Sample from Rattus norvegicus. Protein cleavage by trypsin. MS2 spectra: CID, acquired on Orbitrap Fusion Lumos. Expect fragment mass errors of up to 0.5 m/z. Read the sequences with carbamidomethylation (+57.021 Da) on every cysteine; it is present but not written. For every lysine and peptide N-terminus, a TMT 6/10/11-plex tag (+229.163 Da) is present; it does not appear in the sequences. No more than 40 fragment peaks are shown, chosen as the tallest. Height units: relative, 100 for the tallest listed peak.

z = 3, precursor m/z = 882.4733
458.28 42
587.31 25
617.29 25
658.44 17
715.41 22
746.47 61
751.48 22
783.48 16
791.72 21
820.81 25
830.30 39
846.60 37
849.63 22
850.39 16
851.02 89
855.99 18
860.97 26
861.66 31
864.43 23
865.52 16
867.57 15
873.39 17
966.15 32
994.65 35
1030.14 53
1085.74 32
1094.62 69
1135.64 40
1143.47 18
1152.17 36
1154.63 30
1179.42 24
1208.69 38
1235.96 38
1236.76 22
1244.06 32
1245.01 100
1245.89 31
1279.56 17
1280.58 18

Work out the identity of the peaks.
1094.62 is y_15^2, 746.47 is y_8^2, 1030.14 is y_14^2, 458.28 is b_2, 1135.64 is b_16^2, 1152.17 is y_16^2, 994.65 is y_13^2, 966.15 is y_12^2, 1154.63 is b_9, 860.97 is y_10^2, 587.31 is b_3, 617.29 is y_6^2, 715.41 is b_5, 658.44 is b_4

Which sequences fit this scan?
  IDEAGPLNDEELEEKEK, probability 0.99